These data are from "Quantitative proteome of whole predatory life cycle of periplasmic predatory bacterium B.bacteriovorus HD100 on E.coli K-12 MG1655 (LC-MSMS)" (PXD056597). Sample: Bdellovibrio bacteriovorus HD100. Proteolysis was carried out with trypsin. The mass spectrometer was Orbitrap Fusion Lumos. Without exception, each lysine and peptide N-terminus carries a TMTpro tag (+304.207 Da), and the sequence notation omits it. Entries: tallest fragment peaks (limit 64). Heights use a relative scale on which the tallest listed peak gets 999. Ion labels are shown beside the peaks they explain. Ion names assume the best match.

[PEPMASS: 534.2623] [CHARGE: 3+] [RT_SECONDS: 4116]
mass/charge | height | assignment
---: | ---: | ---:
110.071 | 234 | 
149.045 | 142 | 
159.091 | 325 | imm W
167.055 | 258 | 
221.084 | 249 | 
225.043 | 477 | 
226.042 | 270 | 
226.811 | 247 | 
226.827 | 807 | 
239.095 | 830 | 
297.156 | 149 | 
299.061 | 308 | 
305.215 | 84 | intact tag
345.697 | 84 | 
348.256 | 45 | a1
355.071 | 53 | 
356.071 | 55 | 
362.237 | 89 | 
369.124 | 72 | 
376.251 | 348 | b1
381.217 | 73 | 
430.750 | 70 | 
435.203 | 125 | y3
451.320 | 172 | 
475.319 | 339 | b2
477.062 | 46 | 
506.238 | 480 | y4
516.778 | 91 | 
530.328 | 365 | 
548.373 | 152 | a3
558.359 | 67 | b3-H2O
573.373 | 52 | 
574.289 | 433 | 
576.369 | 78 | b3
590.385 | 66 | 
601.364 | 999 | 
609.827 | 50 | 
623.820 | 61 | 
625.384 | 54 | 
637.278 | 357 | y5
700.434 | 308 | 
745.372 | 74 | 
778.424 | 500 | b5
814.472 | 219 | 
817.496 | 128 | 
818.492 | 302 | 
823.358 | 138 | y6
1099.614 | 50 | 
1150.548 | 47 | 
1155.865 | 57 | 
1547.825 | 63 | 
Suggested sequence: AVTSDWMAMER - 99%
Molecular formula: C62[13C]7H110N16[15N]2O21S2
Calculated mass: 1599.7710 Da
Error: -3.7 ppm
Matched intensity: 27%
Bond coverage: 7 of 10
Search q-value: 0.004
Observed mass: 1599.765 Da
Order not shown by the fragments: S4-D5, M9-R11